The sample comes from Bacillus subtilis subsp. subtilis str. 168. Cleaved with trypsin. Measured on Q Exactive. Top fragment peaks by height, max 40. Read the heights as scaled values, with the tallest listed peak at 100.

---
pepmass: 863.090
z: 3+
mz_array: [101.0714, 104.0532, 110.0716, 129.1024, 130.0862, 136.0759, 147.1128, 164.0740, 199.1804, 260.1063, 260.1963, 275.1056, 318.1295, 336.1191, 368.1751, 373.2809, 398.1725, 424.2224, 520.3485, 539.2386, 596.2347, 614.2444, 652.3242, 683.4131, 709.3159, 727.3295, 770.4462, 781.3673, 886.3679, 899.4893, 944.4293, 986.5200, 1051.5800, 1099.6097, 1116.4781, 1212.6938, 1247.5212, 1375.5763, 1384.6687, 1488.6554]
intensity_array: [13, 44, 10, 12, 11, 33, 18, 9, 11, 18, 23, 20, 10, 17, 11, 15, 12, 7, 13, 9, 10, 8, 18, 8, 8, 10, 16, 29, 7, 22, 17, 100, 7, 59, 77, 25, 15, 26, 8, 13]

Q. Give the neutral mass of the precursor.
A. Using (m/z − 1.00728) × 3, the mass is 2586.248 Da.

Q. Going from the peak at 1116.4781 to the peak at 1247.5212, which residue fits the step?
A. For a gap of 131.0431, the match is methionine (M), with residue mass 131.0405.

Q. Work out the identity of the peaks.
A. y1 +K = 147.1128, y2 +L = 260.1963, y3 +I = 373.2809, y4 +F = 520.3485, y5 +Y = 683.4131, y6 +S = 770.4462, y7 +E = 899.4893, y8 +S = 986.5200, y9 +I = 1099.6097, y10 +L = 1212.6938, b3 +MVH = 368.1751, b5 +NG = 539.2386, b6 +I = 652.3242, b7 +E = 781.3673, b8 +Y = 944.4293, b10 +GD = 1116.4781, b11 +M = 1247.5212, b12 +Q = 1375.5763, b13 +L = 1488.6554, y1-H2O = 129.1024, y1-NH3 = 130.0862, internal MQ = 260.1063, internal YGD = 336.1191, internal SYF = 398.1725, internal YFI = 424.2224, imm(Q) = 101.0714, imm(M) = 104.0532, imm(H) = 110.0716, imm(Y) = 136.0759

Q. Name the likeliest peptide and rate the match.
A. MVHNGIEYGDMQLISESYFILK
Estimated confidence: almost certain